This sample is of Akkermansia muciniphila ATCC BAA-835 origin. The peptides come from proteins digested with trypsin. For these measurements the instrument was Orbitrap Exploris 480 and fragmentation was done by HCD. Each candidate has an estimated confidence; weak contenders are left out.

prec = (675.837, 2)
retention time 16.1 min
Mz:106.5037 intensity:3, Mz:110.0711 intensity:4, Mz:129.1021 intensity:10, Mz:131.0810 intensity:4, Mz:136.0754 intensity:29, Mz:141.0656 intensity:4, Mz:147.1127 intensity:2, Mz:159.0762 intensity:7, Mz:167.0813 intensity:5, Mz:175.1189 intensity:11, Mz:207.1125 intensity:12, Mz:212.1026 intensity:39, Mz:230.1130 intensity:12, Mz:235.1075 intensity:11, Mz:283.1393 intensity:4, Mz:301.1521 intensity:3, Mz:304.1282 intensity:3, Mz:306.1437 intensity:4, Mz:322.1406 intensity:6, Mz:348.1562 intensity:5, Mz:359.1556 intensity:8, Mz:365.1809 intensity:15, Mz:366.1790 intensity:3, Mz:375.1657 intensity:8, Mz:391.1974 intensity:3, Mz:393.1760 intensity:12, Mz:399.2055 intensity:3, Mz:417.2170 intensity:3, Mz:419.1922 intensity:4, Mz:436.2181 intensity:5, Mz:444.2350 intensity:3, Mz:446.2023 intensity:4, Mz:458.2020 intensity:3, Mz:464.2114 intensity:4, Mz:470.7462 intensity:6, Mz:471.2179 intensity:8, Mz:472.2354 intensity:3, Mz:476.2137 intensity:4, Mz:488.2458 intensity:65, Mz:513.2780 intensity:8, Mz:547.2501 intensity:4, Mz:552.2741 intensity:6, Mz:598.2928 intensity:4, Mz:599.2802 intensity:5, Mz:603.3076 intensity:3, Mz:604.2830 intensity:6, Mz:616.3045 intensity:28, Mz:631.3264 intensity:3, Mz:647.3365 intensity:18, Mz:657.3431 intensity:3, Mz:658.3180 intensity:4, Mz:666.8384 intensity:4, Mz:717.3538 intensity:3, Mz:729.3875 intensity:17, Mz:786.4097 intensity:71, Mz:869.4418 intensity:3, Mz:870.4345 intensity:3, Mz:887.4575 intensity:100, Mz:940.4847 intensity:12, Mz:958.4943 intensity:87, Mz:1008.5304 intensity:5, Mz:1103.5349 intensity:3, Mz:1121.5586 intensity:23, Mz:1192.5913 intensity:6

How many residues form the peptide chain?
13 amino acid residues.

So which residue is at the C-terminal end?
Arginine (R).

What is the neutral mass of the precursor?
Computed: 1349.659 Da. Method: (m/z − 1.00728) × 2.

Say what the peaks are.
175.12 y1 +R; 391.20 y3 +SE; 488.25 y4 +P; 616.30 y5 +Q; 729.39 y6 +L; 786.41 y7 +G; 887.46 y8 +T; 444.24 y8^2; 958.49 y9 +A; 1121.56 y10 +Y; 1192.59 y11 +A; 159.08 b2 +AS; 230.11 b3 +A; 393.18 b4 +Y; 464.21 b5 +A; 471.22 y4-NH3; 598.29 y5-H2O; 599.28 y5-NH3; 869.44 y8-H2O; 870.43 y8-NH3; 940.48 y9-H2O; 470.75 y9-H2O^2; 552.27 y10-H2O^2; 141.07 b2-H2O; 212.10 b3-H2O; 375.17 b4-H2O; 446.20 b5-H2O; 547.25 b6-H2O; 717.35 b8-H2O; 131.08 a2; 365.18 a4; 436.22 a5; 207.11 internal-AY-CO; 235.11 internal-AY; 304.13 internal-SAY-H2O; 306.14 internal-AYA; 322.14 internal-SAY; 136.08 imm Y

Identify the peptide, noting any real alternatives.
ASAYATGLQPSER
Confidence: 0.99

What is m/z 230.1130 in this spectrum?
m/z 230.1130 is identified as b3, representing the first 3 residues (ASA), charge 1+.